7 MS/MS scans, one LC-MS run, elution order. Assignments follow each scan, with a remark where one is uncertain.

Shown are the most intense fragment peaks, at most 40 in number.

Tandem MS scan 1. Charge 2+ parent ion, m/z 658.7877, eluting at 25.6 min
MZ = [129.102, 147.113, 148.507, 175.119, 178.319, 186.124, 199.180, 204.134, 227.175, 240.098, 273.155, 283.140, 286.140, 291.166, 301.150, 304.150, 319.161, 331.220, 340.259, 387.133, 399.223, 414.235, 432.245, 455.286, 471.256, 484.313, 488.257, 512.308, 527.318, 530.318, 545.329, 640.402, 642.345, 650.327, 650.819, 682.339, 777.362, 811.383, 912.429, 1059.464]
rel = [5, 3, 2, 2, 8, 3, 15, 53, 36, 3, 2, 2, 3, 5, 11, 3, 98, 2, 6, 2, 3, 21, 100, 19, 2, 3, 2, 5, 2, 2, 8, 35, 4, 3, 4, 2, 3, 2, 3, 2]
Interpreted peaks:
129.102: y1-H2O
147.113: y1
186.124: y2-H2O
204.134: y2
240.098: b2-H2O
273.155: y3-H2O
291.166: y3
387.133: b3-H2O
682.339: y6
811.383: y7
912.429: y8
1059.464: y9
Top candidate: EQM[Oxidation]TEDYISGK
Estimated probability: 0.99
Mods: oxidation on M3 | Bond coverage: 7 of 10

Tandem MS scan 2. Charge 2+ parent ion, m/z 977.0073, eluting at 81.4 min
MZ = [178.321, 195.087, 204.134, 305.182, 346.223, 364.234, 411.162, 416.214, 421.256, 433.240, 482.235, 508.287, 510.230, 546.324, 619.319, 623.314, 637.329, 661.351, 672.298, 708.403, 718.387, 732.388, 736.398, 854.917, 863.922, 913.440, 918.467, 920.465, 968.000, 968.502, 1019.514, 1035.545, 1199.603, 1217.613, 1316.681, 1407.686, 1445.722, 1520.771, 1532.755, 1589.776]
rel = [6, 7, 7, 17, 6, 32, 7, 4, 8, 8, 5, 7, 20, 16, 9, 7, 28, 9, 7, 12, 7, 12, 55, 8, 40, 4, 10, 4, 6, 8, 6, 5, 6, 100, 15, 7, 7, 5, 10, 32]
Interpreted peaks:
195.087: int(HG)
204.134: y2
305.182: y3
346.223: b3-H2O
364.234: b3
411.162: int(HGSE)
416.214: y4-NH3
421.256: b4
433.240: y4
508.287: b5
546.324: y5
619.319: b6-H2O
637.329: b6
661.351: y6
672.298: int(PTTWAD)
708.403: a7
718.387: b7-H2O
732.388: y7
736.398: b7
854.917: y16-H2O(2+)
863.922: y16(2+)
918.467: y8
920.465: y17(2+)
968.000: prec-H2O(2+)
968.502: prec-NH3(2+)
1019.514: y9
1035.545: b10
1199.603: y11-H2O
1217.613: y11
1316.681: y12
1407.686: b13
1445.722: y13
1520.771: b14
1532.755: y14
1589.776: y15
Top candidate: LLHGSEVPTTWADLQTGK
Estimated probability: 0.99
Mods: none | Bond coverage: 15 of 17

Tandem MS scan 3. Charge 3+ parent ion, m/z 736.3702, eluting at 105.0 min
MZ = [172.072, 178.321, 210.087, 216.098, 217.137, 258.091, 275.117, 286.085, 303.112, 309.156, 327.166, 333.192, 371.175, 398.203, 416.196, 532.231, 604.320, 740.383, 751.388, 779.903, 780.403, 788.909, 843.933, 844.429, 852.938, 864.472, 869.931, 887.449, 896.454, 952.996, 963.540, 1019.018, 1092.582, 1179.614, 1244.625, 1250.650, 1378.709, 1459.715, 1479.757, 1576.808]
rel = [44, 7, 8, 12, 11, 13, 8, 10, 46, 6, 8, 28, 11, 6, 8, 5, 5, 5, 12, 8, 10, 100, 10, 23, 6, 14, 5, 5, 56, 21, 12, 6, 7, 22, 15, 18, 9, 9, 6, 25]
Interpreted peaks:
172.072: b2
216.098: y3-NH3(2+)
275.117: a3
286.085: b3-NH3
303.112: b3
309.156: int(QPT-H2O)
327.166: int(QPT)
333.192: y2
398.203: int(PTQA)
416.196: b4
604.320: y4
740.383: y12(2+)
751.388: y5
779.903: y13-H2O(2+)
780.403: y13-NH3(2+)
788.909: y13(2+)
843.933: y14-H2O(2+)
844.429: y14-NH3(2+)
852.938: y14(2+)
864.472: y6
887.449: y15-H2O(2+)
896.454: y15(2+)
952.996: y16(2+)
963.540: y7
1092.582: y8
1179.614: y9
1250.650: y10
1378.709: y11
1479.757: y12
1576.808: y13
Top candidate: GNMISQPTQASEVIFRDWK
Estimated probability: 0.99
Mods: none | Bond coverage: 15 of 18

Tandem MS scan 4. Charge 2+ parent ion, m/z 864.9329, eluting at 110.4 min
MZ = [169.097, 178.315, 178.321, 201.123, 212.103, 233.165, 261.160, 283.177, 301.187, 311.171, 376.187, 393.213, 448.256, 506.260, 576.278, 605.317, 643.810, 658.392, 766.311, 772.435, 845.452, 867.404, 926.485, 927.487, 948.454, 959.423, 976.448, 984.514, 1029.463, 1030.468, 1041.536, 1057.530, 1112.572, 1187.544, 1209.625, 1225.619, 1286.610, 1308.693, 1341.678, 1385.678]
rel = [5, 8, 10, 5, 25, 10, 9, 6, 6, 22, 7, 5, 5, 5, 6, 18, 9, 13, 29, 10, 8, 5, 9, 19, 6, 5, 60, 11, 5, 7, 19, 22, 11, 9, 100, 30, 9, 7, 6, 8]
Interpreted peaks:
233.165: a2
261.160: b2
376.187: b3
576.278: y4
845.452: y7
1057.530: y9
1225.619: y11
Top candidate: LFDQPAPDGVIDWQK
Estimated probability: 0.90
Mods: none | Bond coverage: 6 of 14
Apparently also in the isolation window: AEHAANGDPLPNVVPAGPDNPLGPFK/3 at m/z 865.44, with y4 448.256, y6 658.392, b8 766.311, y7 772.435, b10 976.448, y9 984.514, y10 1041.536, y11 1112.572, b12 1187.544, y12 1209.625, b13 1286.610, y13 1308.693, b14 1385.678

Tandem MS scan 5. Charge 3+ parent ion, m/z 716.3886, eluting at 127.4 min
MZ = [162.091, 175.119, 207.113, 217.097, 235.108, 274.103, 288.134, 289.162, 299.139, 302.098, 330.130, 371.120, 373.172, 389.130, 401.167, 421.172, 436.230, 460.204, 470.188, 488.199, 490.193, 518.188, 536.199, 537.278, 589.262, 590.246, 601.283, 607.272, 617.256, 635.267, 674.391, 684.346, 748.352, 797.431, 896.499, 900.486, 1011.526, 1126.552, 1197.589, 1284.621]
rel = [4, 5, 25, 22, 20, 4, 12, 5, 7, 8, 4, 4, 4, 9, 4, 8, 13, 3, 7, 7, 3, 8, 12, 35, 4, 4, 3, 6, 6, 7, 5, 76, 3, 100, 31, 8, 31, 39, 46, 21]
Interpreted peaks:
299.139: a2
674.391: y6
900.486: y8
Top candidate: YYTLTEHLILPEPIVMSK
Estimated probability: 0.60

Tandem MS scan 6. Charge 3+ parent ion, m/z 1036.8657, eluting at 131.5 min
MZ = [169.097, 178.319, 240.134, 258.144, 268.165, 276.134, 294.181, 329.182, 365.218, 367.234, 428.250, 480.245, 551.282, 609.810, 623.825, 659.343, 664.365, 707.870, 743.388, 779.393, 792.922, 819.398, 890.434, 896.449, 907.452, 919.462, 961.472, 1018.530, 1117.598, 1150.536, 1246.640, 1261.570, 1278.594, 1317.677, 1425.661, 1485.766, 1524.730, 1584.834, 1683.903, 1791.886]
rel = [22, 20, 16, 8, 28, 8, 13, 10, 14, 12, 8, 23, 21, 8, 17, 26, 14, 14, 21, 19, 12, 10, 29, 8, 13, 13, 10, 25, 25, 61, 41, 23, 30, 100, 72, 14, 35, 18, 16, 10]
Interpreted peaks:
169.097: b2-H2O
240.134: b3-H2O
258.144: b3
268.165: int(VAP)
276.134: int(FQ)
294.181: y2
329.182: int(SAVA)
365.218: y3
367.234: int(PAVV)
428.250: b5
480.245: y4
551.282: y5
623.825: b12(2+)
659.343: b13(2+)
664.365: y6
707.870: b14(2+)
743.388: b15(2+)
779.393: y7
792.922: b16(2+)
896.449: y16(2+)
907.452: y8
919.462: b9
1018.530: b10
1117.598: b11
1150.536: y10
1246.640: b12
1261.570: y11-NH3
1278.594: y11
1317.677: b13
1425.661: y12
1485.766: b15
1524.730: y13
1584.834: b16
1683.903: b17
1791.886: y16
Top candidate: VSAVAPEHQVVEAPAVVFQDQQDLADAFK
Estimated probability: 0.90
Mods: none | Bond coverage: 20 of 28

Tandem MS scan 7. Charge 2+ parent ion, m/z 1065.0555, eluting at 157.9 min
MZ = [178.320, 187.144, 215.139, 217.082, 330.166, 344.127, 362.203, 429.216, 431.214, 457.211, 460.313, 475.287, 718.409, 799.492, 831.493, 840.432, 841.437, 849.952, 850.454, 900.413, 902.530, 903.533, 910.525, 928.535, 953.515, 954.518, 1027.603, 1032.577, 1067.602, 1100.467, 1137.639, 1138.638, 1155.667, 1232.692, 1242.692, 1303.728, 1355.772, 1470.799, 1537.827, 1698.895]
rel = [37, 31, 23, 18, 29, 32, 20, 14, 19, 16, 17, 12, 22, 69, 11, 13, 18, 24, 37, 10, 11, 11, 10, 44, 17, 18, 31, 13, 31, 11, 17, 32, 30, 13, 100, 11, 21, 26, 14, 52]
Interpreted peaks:
187.144: a2
215.139: b2
217.082: int(DT)
330.166: b3
431.214: b4
460.313: y4
799.492: y7
841.437: y15-NH3(2+)
849.952: y15(2+)
850.454: y15(2+) iso1
910.525: y8-H2O
928.535: y8
1027.603: y9
1138.638: y10-NH3
1155.667: y10
1698.895: y15
Top candidate: TLDTPM[Oxidation]DIAQVEPLESILK
Estimated probability: 0.90
Mods: oxidation on M6 | Bond coverage: 8 of 18

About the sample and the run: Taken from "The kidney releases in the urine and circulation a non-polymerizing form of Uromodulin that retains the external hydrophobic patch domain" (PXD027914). The sample: organism: Homo sapiens; method: Orbitrap Fusion Lumos, trypsin digest, EThcD. Cleavage enzyme: trypsin. Fragmented using HCD.